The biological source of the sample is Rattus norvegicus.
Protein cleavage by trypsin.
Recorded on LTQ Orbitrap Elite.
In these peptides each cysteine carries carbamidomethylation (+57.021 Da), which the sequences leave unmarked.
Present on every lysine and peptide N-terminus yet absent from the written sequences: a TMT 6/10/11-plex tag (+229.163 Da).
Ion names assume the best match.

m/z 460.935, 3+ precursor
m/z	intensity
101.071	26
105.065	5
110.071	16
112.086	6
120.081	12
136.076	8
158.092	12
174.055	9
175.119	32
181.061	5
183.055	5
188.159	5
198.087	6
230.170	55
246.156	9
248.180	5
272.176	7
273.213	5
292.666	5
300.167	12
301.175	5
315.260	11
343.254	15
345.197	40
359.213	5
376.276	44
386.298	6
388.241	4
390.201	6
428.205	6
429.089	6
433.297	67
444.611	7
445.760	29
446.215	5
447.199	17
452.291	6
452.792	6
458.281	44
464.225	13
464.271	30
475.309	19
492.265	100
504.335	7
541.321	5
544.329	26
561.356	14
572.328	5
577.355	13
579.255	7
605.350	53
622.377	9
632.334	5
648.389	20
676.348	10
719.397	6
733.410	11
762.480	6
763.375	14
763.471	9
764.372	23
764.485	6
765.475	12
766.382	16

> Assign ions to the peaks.
376.28 = y1 +K, 433.30 = y2 +G, 561.36 = y3 +Q, 648.39 = y4 +S, 345.20 = b1 +D, 492.27 = b2 +F, 605.35 = b3 +L, 733.41 = b4 +Q, 544.33 = y3-NH3, 464.27 = a2, 577.36 = a3, 101.07 = immonium Q, 120.08 = immonium F, 230.17 = tag ion

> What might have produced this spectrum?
{"DFLQSQGK": "confident"}

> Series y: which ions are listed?
y1, y2, y3 and y4.